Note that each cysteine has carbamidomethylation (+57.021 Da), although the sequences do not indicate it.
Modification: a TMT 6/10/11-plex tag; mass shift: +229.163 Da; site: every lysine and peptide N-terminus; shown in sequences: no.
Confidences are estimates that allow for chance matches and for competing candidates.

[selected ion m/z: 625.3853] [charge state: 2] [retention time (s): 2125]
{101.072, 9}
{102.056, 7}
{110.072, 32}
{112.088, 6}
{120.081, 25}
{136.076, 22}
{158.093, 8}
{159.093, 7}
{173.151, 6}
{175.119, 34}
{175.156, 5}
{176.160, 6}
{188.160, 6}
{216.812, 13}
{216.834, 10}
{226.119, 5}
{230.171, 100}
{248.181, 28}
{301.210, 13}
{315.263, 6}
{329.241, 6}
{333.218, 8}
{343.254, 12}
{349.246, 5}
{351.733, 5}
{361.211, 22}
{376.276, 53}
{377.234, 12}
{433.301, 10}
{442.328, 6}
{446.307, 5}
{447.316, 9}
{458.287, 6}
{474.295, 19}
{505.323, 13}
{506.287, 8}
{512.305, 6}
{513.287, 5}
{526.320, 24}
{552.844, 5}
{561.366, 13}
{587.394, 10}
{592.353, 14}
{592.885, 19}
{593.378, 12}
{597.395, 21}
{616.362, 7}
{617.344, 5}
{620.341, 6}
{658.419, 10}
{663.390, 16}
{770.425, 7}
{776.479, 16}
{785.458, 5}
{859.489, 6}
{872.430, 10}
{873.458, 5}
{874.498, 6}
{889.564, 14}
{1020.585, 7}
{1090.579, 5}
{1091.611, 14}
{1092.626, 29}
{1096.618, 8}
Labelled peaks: 376.276 [y1 +K] | 505.323 [y2 +E] | 592.353 [y3 +S] | 663.390 [y4 +A] | 776.479 [y5 +L] | 889.564 [y6 +I] | 361.211 [b1 +M] | 474.295 [b2 +I] | 658.419 [b4 +LA] | 874.498 [b6 +SE] | 333.218 [a1] | 446.307 [a2] | 102.056 [E immonium] | 230.171 [tag ion]
Proposed sequence: MILASEK
Certainty: 99%
Mods: only the fixed ones
Precursor mass error: +3.4 ppm
Backbone bonds with an ion: 6 of 6
Source protein: Pre-mRNA-splicing factor ATP-dependent RNA helicase DHX16 (Dhx16, A0A9K3Y7B8)
Position in protein: 830-836
Taxon: Rattus norvegicus
Measured neutral mass: 1248.756 Da

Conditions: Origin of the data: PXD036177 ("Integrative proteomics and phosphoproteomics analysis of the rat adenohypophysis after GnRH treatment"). Sample source (organism): Rattus norvegicus. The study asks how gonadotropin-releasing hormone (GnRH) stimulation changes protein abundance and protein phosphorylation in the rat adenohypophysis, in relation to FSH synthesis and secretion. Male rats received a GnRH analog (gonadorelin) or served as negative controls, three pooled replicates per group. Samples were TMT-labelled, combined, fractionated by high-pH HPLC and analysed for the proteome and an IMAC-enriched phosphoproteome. The protease used was trypsin. Data were collected with HCD fragmentation on Q Exactive HF.